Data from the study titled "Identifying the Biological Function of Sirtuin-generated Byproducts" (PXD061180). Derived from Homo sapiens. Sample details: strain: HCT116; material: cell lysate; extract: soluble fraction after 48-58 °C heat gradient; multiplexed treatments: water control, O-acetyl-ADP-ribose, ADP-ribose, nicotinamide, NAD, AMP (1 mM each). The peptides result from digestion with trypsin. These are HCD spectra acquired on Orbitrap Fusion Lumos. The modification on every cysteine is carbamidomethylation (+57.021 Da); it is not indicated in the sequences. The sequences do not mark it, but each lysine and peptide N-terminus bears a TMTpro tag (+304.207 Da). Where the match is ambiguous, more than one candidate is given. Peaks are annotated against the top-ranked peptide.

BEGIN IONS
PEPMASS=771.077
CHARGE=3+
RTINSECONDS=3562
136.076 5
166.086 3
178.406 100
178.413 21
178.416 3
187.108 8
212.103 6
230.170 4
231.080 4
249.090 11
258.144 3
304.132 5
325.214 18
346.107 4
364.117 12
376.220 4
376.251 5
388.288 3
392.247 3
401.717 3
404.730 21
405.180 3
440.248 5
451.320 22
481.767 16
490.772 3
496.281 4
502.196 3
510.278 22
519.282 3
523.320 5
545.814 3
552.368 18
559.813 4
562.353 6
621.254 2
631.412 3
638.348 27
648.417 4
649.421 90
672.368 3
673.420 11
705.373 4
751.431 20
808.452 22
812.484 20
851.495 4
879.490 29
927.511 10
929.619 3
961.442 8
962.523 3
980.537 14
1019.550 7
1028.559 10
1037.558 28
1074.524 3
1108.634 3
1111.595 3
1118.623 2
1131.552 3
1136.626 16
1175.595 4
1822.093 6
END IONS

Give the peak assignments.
[(136.076, "imm Y"), (231.080, "int M[Oxidation]T-H2O"), (249.090, "int M[Oxidation]T"), (258.144, "int TGV"), (304.132, "int GVM[Oxidation]"), (325.214, "y(3)(2+)"), (346.107, "int M[Oxidation]TD-H2O"), (364.117, "int M[Oxidation]TD"), (376.251, "b(1)"), (405.180, "int TGVM[Oxidation]"), (451.320, "y(1)"), (523.320, "b(2)"), (552.368, "y(2)"), (631.412, "y(3)-H2O"), (638.348, "b(3)"), (649.421, "y(3)"), (751.431, "b(4)"), (808.452, "b(5)"), (812.484, "y(4)"), (851.495, "a(6)"), (879.490, "b(6)"), (927.511, "y(5)"), (962.523, "b(7)-H2O"), (980.537, "b(7)"), (1019.550, "b(8)-H2O"), (1028.559, "y(6)"), (1037.558, "b(8)"), (1108.634, "a(9)"), (1111.595, "y(7)-CH4SO"), (1118.623, "b(9)-H2O"), (1136.626, "b(9)"), (1175.595, "y(7)")]

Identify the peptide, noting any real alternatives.
AFDLGATGVM[Oxidation]TDYPTK
Conf.: 99%
Other possibilities: -

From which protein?
Lysophospholipase D GDPD1 (GDPD1, Q8N9F7), residues 289 to 304.

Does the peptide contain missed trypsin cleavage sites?
None.

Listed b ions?
b1, b2, b3, b4, b5, b6, b7, b8 and b9.

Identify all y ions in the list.
y1, y2, y3, y4, y5, y6 and y7.